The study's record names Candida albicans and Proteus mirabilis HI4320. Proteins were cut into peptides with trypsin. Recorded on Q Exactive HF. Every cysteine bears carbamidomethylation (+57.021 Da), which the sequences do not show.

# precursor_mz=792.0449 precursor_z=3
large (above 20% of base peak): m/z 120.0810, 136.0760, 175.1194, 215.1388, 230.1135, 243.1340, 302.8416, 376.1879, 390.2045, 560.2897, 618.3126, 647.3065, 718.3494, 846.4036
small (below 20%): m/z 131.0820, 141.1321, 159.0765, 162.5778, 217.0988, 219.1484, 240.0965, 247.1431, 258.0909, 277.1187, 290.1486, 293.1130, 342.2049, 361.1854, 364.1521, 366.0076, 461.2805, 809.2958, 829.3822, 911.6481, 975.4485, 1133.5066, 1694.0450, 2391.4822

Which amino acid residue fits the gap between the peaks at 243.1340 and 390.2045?
The residue matching the gap of 147.0705 is phenylalanine (F), residue mass 147.0684.

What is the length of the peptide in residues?
Peptide length = 21 residues.

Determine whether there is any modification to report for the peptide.
No, there is none to report.

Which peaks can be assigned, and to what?
imm(F) = 120.0810, b2 = 243.1340, y1 = 175.1194, y7 = 718.3494, y6 = 647.3065, a2 = 215.1388, imm(Y) = 136.0760, y8 = 846.4036, internal EFV = 376.1879, b3 = 390.2045, internal ASA = 230.1135, b5 = 618.3126, y5 = 560.2897, internal YE = 293.1130, y3 = 361.1854, y11 = 1133.5066, internal EF = 277.1187, internal YEA = 364.1521, y9 = 975.4485, y8-NH3 = 829.3822, internal SA-CO = 131.0820, internal SA = 159.0765, internal FV-CO = 219.1484, internal FV = 247.1431, y2 = 290.1486, internal VEI = 342.2049

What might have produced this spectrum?
1. IEFVEIYEAFSAEQASAQADR, 0.99